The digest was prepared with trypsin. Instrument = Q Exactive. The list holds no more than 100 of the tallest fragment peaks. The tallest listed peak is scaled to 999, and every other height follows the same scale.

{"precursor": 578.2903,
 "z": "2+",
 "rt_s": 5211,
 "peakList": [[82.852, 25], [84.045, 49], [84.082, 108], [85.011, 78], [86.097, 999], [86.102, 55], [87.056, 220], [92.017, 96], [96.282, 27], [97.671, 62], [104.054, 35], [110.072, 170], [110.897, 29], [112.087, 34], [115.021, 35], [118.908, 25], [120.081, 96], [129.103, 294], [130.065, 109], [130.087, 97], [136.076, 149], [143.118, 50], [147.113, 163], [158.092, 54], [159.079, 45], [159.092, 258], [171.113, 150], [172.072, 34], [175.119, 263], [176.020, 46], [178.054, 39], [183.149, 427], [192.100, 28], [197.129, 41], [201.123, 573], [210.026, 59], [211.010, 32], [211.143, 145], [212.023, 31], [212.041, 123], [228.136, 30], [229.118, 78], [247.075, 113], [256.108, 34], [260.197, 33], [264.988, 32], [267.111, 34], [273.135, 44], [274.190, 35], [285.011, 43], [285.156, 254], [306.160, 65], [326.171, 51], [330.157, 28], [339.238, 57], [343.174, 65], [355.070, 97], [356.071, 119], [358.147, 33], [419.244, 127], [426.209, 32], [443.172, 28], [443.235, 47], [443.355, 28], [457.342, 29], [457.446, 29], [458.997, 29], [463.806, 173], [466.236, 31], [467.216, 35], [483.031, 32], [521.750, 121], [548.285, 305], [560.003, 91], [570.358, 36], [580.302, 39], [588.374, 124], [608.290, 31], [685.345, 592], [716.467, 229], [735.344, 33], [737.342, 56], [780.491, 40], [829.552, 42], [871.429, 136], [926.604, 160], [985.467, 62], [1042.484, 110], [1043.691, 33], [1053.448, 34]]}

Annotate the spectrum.
y(1) +R 175.119
y(2) +M 306.160
y(3) +L 419.244
y(4) +E 548.285
y(5) +H 685.345
y(5)^2 343.174
y(6) +W 871.429
y(7) +N 985.467
y(8) +G 1042.484
y(8)^2 521.750
b(2) +IG 171.113
b(3) +N 285.156
b(5) +WH 608.290
b(6) +E 737.342
y(1)-NH3 158.092
a(2) 143.118
a(5) 580.302
internal-GN 172.072
internal-HE 267.111
immonium E-H2O 84.045
immonium L/I 86.097
immonium N 87.056
immonium M 104.054
immonium H 110.072
immonium R-NH3 112.087
immonium W 159.092

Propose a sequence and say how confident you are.
- IGNWHELMR	near certain, 99%
Probable co-eluting peptide: DLPIKTINIK [z=2] - y(1) 147.113, b(2) 229.118, y(2) 260.197, b(3) 326.171, y(5) 588.374, y(6) 716.467, y(7) 829.552, y(8) 926.604